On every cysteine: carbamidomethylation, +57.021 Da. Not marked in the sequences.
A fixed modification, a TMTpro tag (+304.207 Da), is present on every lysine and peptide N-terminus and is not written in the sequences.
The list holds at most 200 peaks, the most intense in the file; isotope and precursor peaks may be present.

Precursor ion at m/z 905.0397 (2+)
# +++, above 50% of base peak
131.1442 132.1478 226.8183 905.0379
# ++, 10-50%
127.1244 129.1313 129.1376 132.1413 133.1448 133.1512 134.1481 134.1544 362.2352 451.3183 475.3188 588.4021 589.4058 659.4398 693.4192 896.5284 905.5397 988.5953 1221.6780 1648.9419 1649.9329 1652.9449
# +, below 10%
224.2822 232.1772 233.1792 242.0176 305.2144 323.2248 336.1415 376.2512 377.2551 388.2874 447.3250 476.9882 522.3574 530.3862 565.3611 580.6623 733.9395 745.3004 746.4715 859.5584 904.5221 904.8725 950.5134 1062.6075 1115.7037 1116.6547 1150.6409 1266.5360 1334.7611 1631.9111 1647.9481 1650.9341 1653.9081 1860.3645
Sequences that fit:
- GILASIEQQNK, firm, 99%
Mods: only the fixed ones
Calculated monoisotopic mass: 1808.0653 Da
Explained intensity: 71%
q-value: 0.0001
Precursor neutral mass: 1808.065 Da
Order not shown by the fragments: none
Ions assigned: 451.3183 = y(1) +K, 565.3611 = y(2) +N, 693.4192 = y(3) +Q, 950.5134 = y(5) +EQ, 1150.6409 = y(7) +SI, 1221.6780 = y(8) +A, 1334.7611 = y(9) +L, 362.2352 = b(1) +G, 475.3188 = b(2) +I, 588.4021 = b(3) +L, 659.4398 = b(4) +A, 746.4715 = b(5) +S, 859.5584 = b(6) +I, 988.5953 = b(7) +E, 1116.6547 = b(8) +Q, 447.3250 = a(2), 896.5284 = parent-17^2, 905.0379 = parent^2, 305.2144 = tag ion, 127.1244 = tag reporter, 129.1313 = tag reporter, 129.1376 = tag reporter, 131.1442 = tag reporter, 132.1413 = tag reporter, 132.1478 = tag reporter, 133.1448 = tag reporter, 133.1512 = tag reporter, 134.1481 = tag reporter, 134.1544 = tag reporter, 589.4058 = b(3) isotope, 905.5397 = parent^2 isotope

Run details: For digestion, trypsin was used. Acquisition was done on Orbitrap Fusion Lumos.